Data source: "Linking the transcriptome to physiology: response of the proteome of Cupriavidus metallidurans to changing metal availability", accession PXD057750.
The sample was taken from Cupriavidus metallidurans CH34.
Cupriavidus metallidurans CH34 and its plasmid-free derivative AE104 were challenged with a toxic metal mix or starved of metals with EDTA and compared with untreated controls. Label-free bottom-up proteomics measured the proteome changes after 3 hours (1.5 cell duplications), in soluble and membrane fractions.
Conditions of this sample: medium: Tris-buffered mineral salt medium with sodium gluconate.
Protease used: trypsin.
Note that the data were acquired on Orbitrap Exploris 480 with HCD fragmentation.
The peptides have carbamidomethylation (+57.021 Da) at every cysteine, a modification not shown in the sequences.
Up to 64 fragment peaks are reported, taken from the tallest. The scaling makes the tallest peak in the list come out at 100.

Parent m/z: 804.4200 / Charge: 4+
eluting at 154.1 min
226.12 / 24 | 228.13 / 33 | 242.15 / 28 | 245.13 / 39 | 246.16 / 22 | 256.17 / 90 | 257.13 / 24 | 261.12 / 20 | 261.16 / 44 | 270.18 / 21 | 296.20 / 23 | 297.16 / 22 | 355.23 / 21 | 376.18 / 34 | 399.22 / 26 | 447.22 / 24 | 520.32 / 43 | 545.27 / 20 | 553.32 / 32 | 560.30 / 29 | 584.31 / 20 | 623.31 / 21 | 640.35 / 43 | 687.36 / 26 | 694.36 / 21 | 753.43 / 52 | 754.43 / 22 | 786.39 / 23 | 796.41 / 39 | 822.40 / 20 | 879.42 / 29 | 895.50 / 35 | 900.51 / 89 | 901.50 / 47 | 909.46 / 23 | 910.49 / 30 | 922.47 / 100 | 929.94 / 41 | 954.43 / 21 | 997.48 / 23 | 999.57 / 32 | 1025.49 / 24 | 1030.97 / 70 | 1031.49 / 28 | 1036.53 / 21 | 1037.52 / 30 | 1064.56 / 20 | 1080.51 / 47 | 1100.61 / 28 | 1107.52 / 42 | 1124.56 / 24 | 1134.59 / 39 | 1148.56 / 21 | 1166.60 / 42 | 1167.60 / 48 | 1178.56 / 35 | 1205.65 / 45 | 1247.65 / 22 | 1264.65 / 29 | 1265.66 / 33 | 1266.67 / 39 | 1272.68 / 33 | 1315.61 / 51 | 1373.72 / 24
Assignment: LGVELPSAGAPAAAYVMAATTGN(deam)TVFLSGHIAR
Assignment confidence: fairly high, 85%
Modified residues: deamidation on N23; Elemental formula: C143H228N38O44S; Theoretical neutral mass: 3213.6492 Da; Mass error: +0.5 ppm; Matched intensity: 28%; Bonds covered: 14 of 32; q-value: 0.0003; Precursor neutral mass: 3213.651 Da
Fragment annotation:
226.12 / 24 (internal-GAP) | 228.13 / 33 (?) | 242.15 / 28 (?) | 245.13 / 39 (?) | 246.16 / 22 (y2) | 256.17 / 90 (?) | 257.13 / 24 (?) | 261.12 / 20 (?) | 261.16 / 44 (?) | 270.18 / 21 (b3) | 296.20 / 23 (?) | 297.16 / 22 (internal-AGAP) | 355.23 / 21 (?) | 376.18 / 34 (?) | 399.22 / 26 (b4) | 447.22 / 24 (?) | 520.32 / 43 (?) | 545.27 / 20 (?) | 553.32 / 32 (y5) | 560.30 / 29 (?) | 584.31 / 20 (?) | 623.31 / 21 (?) | 640.35 / 43 (y6) | 687.36 / 26 (y13²⁺) | 694.36 / 21 (y20³⁺) | 753.43 / 52 (y7) | 754.43 / 22 (?) | 786.39 / 23 (?) | 796.41 / 39 (?) | 822.40 / 20 (?) | 879.42 / 29 (?) | 895.50 / 35 (b10) | 900.51 / 89 (y8) | 901.50 / 47 (?) | 909.46 / 23 (?) | 910.49 / 30 (?) | 922.47 / 100 (?) | 929.94 / 41 (?) | 954.43 / 21 (?) | 997.48 / 23 (?) | 999.57 / 32 (y9) | 1025.49 / 24 (?) | 1030.97 / 70 (?) | 1031.49 / 28 (?) | 1036.53 / 21 (?) | 1037.52 / 30 (?) | 1064.56 / 20 (?) | 1080.51 / 47 (?) | 1100.61 / 28 (y10) | 1107.52 / 42 (?) | 1124.56 / 24 (?) | 1134.59 / 39 (b13) | 1148.56 / 21 (?) | 1166.60 / 42 (?) | 1167.60 / 48 (?) | 1178.56 / 35 (?) | 1205.65 / 45 (b14) | 1247.65 / 22 (?) | 1264.65 / 29 (?) | 1265.66 / 33 (?) | 1266.67 / 39 (?) | 1272.68 / 33 (y12) | 1315.61 / 51 (?) | 1373.72 / 24 (y13)